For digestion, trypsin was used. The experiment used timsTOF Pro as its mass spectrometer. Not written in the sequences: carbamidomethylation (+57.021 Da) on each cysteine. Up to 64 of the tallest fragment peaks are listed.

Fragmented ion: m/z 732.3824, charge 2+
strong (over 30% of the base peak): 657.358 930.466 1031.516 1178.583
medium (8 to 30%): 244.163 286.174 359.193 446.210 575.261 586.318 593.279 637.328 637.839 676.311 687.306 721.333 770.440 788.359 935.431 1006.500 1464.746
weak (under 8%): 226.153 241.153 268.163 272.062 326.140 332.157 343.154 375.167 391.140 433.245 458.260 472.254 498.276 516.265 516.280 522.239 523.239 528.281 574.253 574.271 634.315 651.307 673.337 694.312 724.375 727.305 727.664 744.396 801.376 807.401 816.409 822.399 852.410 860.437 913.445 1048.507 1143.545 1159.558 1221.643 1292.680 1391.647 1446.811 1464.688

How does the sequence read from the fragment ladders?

Precursor: m/z 732.3824; charge: 2+; neutral mass: 1462.750 Da.

y ions in order from the C-terminus, measured from water plus a proton (19.018):
y2 244.163: +225.145 = a gap that could be K + P
y3 359.193: +115.030 = D
y4 458.260: +99.067 = V
y5 586.318: +128.058 = Q
y6 657.358: +71.040 = A
y7 770.440: +113.082 = L/I
y8 930.466: +160.026 = C(+57.02)
y9 1031.516: +101.050 = T
y10 1178.583: +147.067 = F
How far from the last y ion to MH+? 285.17 = a gap that this step does not resolve

b series, read from the N-terminus, starting from a proton (1.007):
b? 286.174: +285.167 = a gap that could be V + W
b? 433.245: +147.071 = F
b? 694.312: +261.067 = a gap that could be C(+57.02) + T, or M(+15.99) + N
b? 807.401: +113.089 = L/I
b? 1006.500: +199.099 = a gap that could be A + Q

Together the steps give <gap 285.167>FTCLAQVD<gap 225.145>, with each open stretch written as its mass. L is written for L/I.

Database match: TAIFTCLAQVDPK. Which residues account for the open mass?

The gap of 285.167 is TAI, calculated 285.169.
The gap of 225.145 is PK, calculated 225.148.
Whole peptide: calculated 1462.749 Da, measured 1462.750.

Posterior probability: 0.99
Interpreted peaks:
244.163 → y2
359.193 → y3
458.260 → y4
586.318 → y5
657.358 → y6
770.440 → y7
930.466 → y8
1031.516 → y9
516.265 → y9^2
1178.583 → y10
286.174 → b3
433.245 → b4
694.312 → b6
807.401 → b7
1006.500 → b9
226.153 → y2-18
913.445 → y8-17
637.328 → y11-18^2
673.337 → y12-17^2
268.163 → b3-18
516.280 → b5-18
676.311 → b6-18
860.437 → b8-18
375.167 → int(TCL)
522.239 → int(IFTC)